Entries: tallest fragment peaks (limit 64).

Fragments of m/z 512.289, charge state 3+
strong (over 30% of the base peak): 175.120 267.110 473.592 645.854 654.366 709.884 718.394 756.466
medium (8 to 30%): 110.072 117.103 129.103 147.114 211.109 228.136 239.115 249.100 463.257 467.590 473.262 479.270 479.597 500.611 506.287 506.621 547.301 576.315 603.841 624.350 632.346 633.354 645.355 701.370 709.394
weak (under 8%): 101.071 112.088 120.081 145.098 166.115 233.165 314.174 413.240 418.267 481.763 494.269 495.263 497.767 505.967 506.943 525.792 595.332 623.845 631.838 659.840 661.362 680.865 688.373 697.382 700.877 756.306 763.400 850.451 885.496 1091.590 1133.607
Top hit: VQTLVNRYTERR (secure, 99%)
Modified residues: none | Monoisotopic mass: 1533.8376 Da | Intensity explained: 45% | Bond coverage: 7 of 11 | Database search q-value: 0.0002 | Protein match: Potassium-transporting ATPase KdpC subunit (kdpC, A0A8S0VXW0) | Species: Acididesulfobacillus acetoxydans | Neutral mass: 1533.845 Da | Order not fixed by the main ion series: N6-E10
Annotated peaks:
y1+: 175.120
y2++: 166.115
y7++: 497.767
y8++: 547.301
y9++: 603.841
y10++: 654.366
y11++: 718.394
b2+: 228.136
b11++: 680.865
y9-NH3++: 595.332
y10-H2O++: 645.355
y10-NH3++: 645.854
y11-H2O++: 709.394
y11-NH3++: 709.884
b2-NH3+: 211.109
b8-NH3++: 479.270
precursor-H2O+++: 506.287
precursor-NH3+++: 506.621
immonium Q: 101.071
immonium R-NH3: 112.088

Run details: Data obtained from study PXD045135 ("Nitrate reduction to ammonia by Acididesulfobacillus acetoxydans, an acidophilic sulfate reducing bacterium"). Species: Acididesulfobacillus acetoxydans. Experimental condition: strain: DSM 29876; material: cells; medium: anoxic basal medium with glycerol and yeast extract; time: mid-exponential phase; treatment: sulfate as electron acceptor (20 mM sulfate). Proteins were digested with trypsin. Peptides were fragmented with HCD and the spectra were recorded on Orbitrap Exploris 480.